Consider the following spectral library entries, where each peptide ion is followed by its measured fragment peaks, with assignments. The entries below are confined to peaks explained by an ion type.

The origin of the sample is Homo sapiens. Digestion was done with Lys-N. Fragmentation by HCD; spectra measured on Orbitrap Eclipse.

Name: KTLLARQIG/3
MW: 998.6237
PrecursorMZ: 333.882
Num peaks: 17
212.138 15 b2-H2O
230.148 26 b2
325.226 20 b3-H2O
328.209 14 prec-NH3 3+
341.229 20 LAR internal
342.231 53 b6 2+
343.233 100 b3
356.204 26 ARQ internal
397.256 22 b7-H2O 2+
397.748 36 b7-NH3 2+
406.259 85 b7 2+
454.313 19 LLAR internal
456.320 23 b4
469.286 37 LARQ internal
473.279 37 y4
527.293 49 y5-NH3
544.319 100 y5
Match confidence: 0.99

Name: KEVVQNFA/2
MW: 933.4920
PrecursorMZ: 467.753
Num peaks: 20
120.081 100 F immonium
228.134 4 VQ internal
234.123 6 NF-CO internal
237.122 8 y2
240.134 6 b2-H2O
243.107 5 QN internal
258.144 5 b2
262.119 4 NF internal
292.674 4 b5 2+
339.203 4 b3-H2O
342.175 2 VQN internal
357.213 12 b3
428.285 3 a4
438.272 4 b4-H2O
456.281 24 b4
566.326 3 b5-H2O
567.316 3 b5-NH3
584.339 15 b5
681.355 21 b6-NH3
698.381 24 b6
Match confidence: 0.99

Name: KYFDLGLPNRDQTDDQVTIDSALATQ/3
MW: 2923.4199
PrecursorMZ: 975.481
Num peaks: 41
130.050 48 y1-NH3
147.076 95 y1
173.092 8 AT internal
187.144 9 TI-CO internal
215.138 7 TI internal
230.114 22 y2-H2O
231.097 12 y2-NH3
248.124 100 y2
301.150 38 y3-H2O
319.160 16 y3
330.166 8 TID internal
387.188 7 IDSA internal
414.235 13 y4-H2O
554.261 17 b4
667.344 7 b5
724.370 10 b6
832.407 12 b14 2+
837.445 27 b7
889.923 16 b15 2+
953.950 48 b16 2+
969.813 9 prec-NH3 3+
994.486 7 b17-H2O 2+
994.973 7 b17-NH3 2+
1003.485 64 b17 2+
1045.004 49 b18-H2O 2+
1054.013 39 b18 2+
1102.049 16 b19-NH3 2+
1110.570 15 b19 2+
1159.557 7 b20-NH3 2+
1168.063 24 b20 2+
1202.584 14 b21-H2O 2+
1203.068 24 b21-NH3 2+
1211.585 10 b21 2+
1238.091 27 b22-H2O 2+
1247.104 30 b22 2+
1247.602 56 b22 2+ iso1
1303.652 16 b23 2+
1339.162 10 b24 2+
1339.657 20 b24 2+ iso1
1778.822 6 b15
2005.980 7 b17
Match confidence: 0.99